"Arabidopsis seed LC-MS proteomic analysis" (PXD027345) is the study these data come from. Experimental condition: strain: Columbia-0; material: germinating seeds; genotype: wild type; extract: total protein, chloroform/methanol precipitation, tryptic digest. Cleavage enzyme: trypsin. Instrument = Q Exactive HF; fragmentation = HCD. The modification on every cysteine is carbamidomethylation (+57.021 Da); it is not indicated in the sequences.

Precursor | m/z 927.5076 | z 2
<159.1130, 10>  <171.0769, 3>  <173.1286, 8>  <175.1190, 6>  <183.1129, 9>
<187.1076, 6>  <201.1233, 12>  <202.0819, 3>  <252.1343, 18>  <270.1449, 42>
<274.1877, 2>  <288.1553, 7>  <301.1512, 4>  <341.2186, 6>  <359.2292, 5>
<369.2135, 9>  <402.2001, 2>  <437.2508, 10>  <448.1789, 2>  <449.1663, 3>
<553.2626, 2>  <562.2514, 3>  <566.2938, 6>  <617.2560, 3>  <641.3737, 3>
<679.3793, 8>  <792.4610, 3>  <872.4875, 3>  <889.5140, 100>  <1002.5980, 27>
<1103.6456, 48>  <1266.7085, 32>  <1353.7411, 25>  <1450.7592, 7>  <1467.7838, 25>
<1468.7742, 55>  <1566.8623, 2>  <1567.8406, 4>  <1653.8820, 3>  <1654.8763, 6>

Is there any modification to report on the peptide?
None.

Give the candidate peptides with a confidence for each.
VTSVNSYTLPILEYVR [99%]

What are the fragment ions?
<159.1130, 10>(int(SV-CO))  <171.0769, 3>(?)  <173.1286, 8>(a2)  <175.1190, 6>(y1)  <183.1129, 9>(b2-H2O)
<187.1076, 6>(int(SV))  <201.1233, 12>(b2)  <202.0819, 3>(int(NS))  <252.1343, 18>(?)  <270.1449, 42>(b3-H2O)
<274.1877, 2>(y2)  <288.1553, 7>(b3)  <301.1512, 4>(int(SVN))  <341.2186, 6>(?)  <359.2292, 5>(?)
<369.2135, 9>(b4-H2O)  <402.2001, 2>(int(TSVN))  <437.2508, 10>(y3)  <448.1789, 2>(?)  <449.1663, 3>(?)
<553.2626, 2>(?)  <562.2514, 3>(?)  <566.2938, 6>(y4)  <617.2560, 3>(?)  <641.3737, 3>(?)
<679.3793, 8>(y5)  <792.4610, 3>(y6)  <872.4875, 3>(y7-NH3)  <889.5140, 100>(y7)  <1002.5980, 27>(y8)
<1103.6456, 48>(y9)  <1266.7085, 32>(y10)  <1353.7411, 25>(y11)  <1450.7592, 7>(y12-NH3)  <1467.7838, 25>(y12)
<1468.7742, 55>(?)  <1566.8623, 2>(y13)  <1567.8406, 4>(?)  <1653.8820, 3>(y14)  <1654.8763, 6>(?)